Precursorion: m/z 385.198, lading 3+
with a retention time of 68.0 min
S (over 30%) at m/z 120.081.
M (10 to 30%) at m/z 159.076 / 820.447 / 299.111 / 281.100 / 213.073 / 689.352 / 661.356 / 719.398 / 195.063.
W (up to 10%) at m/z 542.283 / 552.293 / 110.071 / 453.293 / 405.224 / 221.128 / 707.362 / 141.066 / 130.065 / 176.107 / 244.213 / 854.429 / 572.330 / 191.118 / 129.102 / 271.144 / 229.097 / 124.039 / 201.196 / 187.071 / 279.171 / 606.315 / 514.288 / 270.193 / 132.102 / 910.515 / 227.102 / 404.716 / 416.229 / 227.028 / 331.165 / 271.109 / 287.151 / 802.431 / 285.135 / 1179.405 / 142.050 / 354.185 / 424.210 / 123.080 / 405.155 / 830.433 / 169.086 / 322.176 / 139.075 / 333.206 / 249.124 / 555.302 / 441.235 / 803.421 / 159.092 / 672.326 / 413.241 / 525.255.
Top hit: DAFTFRHFL (confidence 0.99)
Modifications: none | Formula: C56H76N14O13 | Matched intensity: 53% | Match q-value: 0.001 | From protein: Kelch-like protein 26 (KLHL26, Q53HC5) | Precursor neutral mass: 1152.572 Da | Order not shown by the fragments: D1-A2
Peak identities: {"y1": 132.102, "y2": 279.171, "y3": 416.229, "y4": 572.330, "y5": 719.398, "y6": 820.447, "b2": 187.071, "y4-NH3": 555.302, "y6-H2O": 802.431, "y6-NH3": 803.421, "a2": 159.076, "internal FT-CO": 221.128, "internal FT": 249.124, "internal HF": 285.135, "internal TFR": 405.224, "internal FRH": 441.235, "internal TFRH": 542.283, "internal FTFR": 552.293, "immonium H": 110.071, "immonium F": 120.081}

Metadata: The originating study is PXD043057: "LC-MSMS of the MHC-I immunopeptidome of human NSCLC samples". This sample is of Homo sapiens origin. Conditions of this sample: material: lung tumor tissue; clinical group: non-small cell lung carcinoma; extract: MHC class I immunoprecipitation (W6/32), eluted peptides. Protease treatment was omitted before the peptides were measured. Instrument = orbitrap.